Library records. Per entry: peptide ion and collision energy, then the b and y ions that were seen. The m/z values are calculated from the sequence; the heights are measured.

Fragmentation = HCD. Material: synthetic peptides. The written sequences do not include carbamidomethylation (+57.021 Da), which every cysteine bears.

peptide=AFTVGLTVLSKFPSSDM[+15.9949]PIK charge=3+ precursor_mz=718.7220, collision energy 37
- 147.113 = 21.0 y1
- 219.113 = 97.7 b2
- 260.197 = 8.9 y2
- 320.160 = 56.2 b3
- 357.250 = 44.4 y3
- 445.718 = 16.6 y8^2+
- 504.285 = 25.2 y4
- 619.312 = 4.0 y5
- 706.344 = 9.5 y6
- 783.416 = 10.5 y14^2+
- 793.376 = 13.0 y7
- 868.469 = 11.0 y16^2+
- 890.429 = 100.0 y8
- 918.003 = 6.7 y17^2+
- 1037.497 = 45.4 y9
- 1165.592 = 13.8 y10
- 1252.624 = 22.4 y11
- 1365.708 = 10.5 y12

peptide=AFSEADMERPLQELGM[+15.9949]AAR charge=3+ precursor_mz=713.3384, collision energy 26
- 175.119 = 0.9 y1
- 219.113 = 25.3 b2
- 306.145 = 9.3 b3
- 317.193 = 0.4 y3
- 317.671 = 0.5 y6^2+
- 435.187 = 4.4 b4
- 446.221 = 0.6 y8^2+
- 464.229 = 0.6 y4
- 506.225 = 2.4 b5
- 521.250 = 10.3 y5
- 551.290 = 3.4 y10^2+
- 621.251 = 2.2 b6
- 629.340 = 8.9 y11^2+
- 634.334 = 4.3 y6
- 688.319 = 0.8 b12^2+
- 693.862 = 13.4 y12^2+
- 752.840 = 2.5 b13^2+
- 759.382 = 21.2 y13^2+
- 763.377 = 4.5 y7
- 809.383 = 0.8 b14^2+
- 816.895 = 46.4 y14^2+
- 852.414 = 55.9 y15^2+
- 891.435 = 2.6 y8
- 916.935 = 24.4 y16^2+
- 960.451 = 100.0 y17^2+
- 1033.985 = 1.6 y18^2+
- 1037.436 = 2.3 b9
- 1101.572 = 1.9 y10

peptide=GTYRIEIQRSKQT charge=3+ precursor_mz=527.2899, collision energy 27
- 120.066 = 12.6 y1
- 159.076 = 5.8 b2
- 248.124 = 6.4 y2
- 360.687 = 3.3 b6^2+
- 374.209 = 1.5 y6^2+
- 430.751 = 5.3 y7^2+
- 463.251 = 2.0 y4
- 495.272 = 2.3 y8^2+
- 559.309 = 6.0 b9^2+
- 602.825 = 4.0 b10^2+
- 619.352 = 2.3 y5
- 629.865 = 1.9 y10^2+
- 666.873 = 100.0 b11^2+
- 711.397 = 12.5 y11^2+
- 720.367 = 14.5 b6
- 730.902 = 28.2 b12^2+
- 747.411 = 3.2 y6
- 833.452 = 2.0 b7
- 860.495 = 2.2 y7

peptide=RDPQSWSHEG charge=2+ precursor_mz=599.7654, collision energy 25
- 205.082 = 3.8 y2
- 272.135 = 29.2 b2
- 342.141 = 21.3 y3
- 429.173 = 14.0 y4
- 497.247 = 5.6 b4
- 497.728 = 47.0 b8^2+
- 562.249 = 100.0 b9^2+
- 584.279 = 6.6 b5
- 615.252 = 3.1 y5
- 702.284 = 5.3 y6
- 770.358 = 16.1 b6
- 857.390 = 35.1 b7
- 927.396 = 20.3 y8
- 994.449 = 8.1 b8

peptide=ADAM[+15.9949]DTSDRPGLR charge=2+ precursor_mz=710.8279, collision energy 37
- 175.119 = 37.9 y1
- 187.071 = 17.7 b2
- 258.108 = 21.4 b3
- 345.224 = 1.5 y3
- 357.206 = 5.3 y6^2+
- 400.722 = 16.0 y7^2+
- 442.277 = 53.7 y4
- 451.246 = 100.0 y8^2+
- 508.760 = 12.8 y9^2+
- 598.378 = 23.0 y5
- 617.796 = 20.9 y11^2+
- 823.277 = 1.6 b8

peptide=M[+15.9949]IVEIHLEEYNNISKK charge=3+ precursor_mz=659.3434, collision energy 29
- 147.113 = 15.1 y1
- 261.127 = 31.8 b2
- 275.208 = 6.3 y2
- 360.195 = 11.7 b3
- 362.240 = 13.8 y3
- 370.194 = 7.8 b6^2+
- 433.740 = 2.8 y7^2+
- 489.238 = 2.1 b4
- 498.261 = 12.9 y8^2+
- 589.367 = 6.7 y5
- 619.325 = 3.3 y10^2+
- 687.854 = 28.8 y11^2+
- 703.410 = 6.6 y6
- 739.381 = 2.3 b6
- 744.396 = 19.4 y12^2+
- 751.353 = 3.0 b12^2+
- 808.918 = 31.9 y13^2+
- 858.452 = 100.0 y14^2+
- 866.473 = 7.5 y7
- 914.994 = 13.8 y15^2+
- 995.516 = 13.1 y8
- 1124.558 = 18.5 y9
- 1237.642 = 11.3 y10
- 1374.701 = 2.5 y11